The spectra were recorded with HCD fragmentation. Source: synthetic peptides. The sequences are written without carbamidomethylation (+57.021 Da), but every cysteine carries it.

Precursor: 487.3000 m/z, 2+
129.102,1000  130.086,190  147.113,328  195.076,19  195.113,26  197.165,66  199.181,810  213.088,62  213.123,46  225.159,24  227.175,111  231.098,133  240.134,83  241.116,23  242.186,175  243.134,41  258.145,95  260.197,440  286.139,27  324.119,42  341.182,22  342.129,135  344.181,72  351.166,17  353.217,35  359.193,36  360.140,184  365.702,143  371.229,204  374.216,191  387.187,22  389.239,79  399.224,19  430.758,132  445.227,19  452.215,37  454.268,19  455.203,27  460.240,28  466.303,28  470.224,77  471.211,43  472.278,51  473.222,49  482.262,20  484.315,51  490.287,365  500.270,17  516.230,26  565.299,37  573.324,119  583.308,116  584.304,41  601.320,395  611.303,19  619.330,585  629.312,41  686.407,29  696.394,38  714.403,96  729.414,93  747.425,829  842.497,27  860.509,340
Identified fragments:
ion	m/z
y1 +K	147.11
y2 +L	260.20
y3 +E	389.24
y4 +T	490.29
y5 +E	619.33
y6 +K	747.43
y6++	374.22
y7 +L	860.51
y7++	430.76
b2 +IL	227.18
b4 +KE	484.32
b6 +TE	714.40
y1-H2O	129.10
y1-NH3	130.09
y2-H2O	242.19
y3-H2O	371.23
y4-H2O	472.28
y5-H2O	601.32
y6-H2O	729.41
y6-NH3++	365.70
y7-H2O	842.50
b4-H2O	466.30
b6-H2O	696.39
a2	199.18
a6	686.41
int. ET-H2O	213.09
int. ET	231.10
int. KE-H2O	240.13
int. EL	243.13
int. KE	258.15
int. KET-H2O	341.18
int. ETE-H2O	342.13
int. TEL	344.18
int. KET	359.19
int. ETE	360.14
int. ETEL	473.22
Match: ILKETELK
Probability correct: 99%
Modifications: none; Formula: C44H80N10O14; Precursor mass error: -0.1 ppm; Share of listed intensity explained: 88%; Observed mass: 972.585 Da; Order not shown by the fragments: none